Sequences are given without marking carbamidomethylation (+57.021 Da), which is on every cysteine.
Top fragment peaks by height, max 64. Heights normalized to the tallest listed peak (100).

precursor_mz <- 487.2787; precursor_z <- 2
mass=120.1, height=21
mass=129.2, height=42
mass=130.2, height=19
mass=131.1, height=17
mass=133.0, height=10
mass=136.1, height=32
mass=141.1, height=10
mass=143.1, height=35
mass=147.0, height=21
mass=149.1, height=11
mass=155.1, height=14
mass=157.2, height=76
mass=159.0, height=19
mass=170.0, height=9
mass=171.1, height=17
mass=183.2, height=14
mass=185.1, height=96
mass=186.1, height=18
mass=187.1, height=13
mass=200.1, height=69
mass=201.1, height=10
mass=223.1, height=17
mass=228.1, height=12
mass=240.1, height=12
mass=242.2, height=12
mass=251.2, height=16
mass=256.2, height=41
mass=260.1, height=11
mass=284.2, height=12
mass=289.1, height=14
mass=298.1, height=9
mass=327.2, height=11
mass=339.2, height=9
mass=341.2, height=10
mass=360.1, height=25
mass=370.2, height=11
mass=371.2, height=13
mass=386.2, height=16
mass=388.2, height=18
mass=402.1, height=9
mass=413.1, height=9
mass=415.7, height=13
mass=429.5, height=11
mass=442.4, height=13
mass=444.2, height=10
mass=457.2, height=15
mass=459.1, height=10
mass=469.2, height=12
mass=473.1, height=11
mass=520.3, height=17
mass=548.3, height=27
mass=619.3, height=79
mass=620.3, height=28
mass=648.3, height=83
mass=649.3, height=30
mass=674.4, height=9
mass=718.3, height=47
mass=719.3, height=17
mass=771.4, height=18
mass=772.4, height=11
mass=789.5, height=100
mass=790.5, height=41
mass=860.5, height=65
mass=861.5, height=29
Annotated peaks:
| m/z | ion |
|---|---|
| 789.5 | y7 |
| 185.1 | b2 |
| 619.3 | y5 |
| 157.2 | a2 |
| 860.5 | y8 |
| 718.3 | y6 |
| 129.2 | y1-H2O |
| 256.2 | b3 |
| 790.5 | y7+i |
| 861.5 | y8+i |
| 620.3 | y5+i |
| 548.3 | y4 |
| 147.0 | y1 |
| 388.2 | y3 |
| 719.3 | y6+i |
| 371.2 | y3-NH3 |
| 242.2 | y2-H2O |
| 228.1 | a3 |
| 260.1 | y2 |
| 370.2 | y3-H2O |
Likeliest peptide: IAAVACQLK - very high, 99%
Mods: only the fixed ones; Formula: C42H76N12O12S; Mass error: +0.2 ppm; Explained intensity: 50%; Cleavages seen: 8 of 8

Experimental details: Source organism: Plasmodium berghei anka. Recorded for this sample: strain: ANKA. MS2 resolution: low (0.5 m/z tolerance).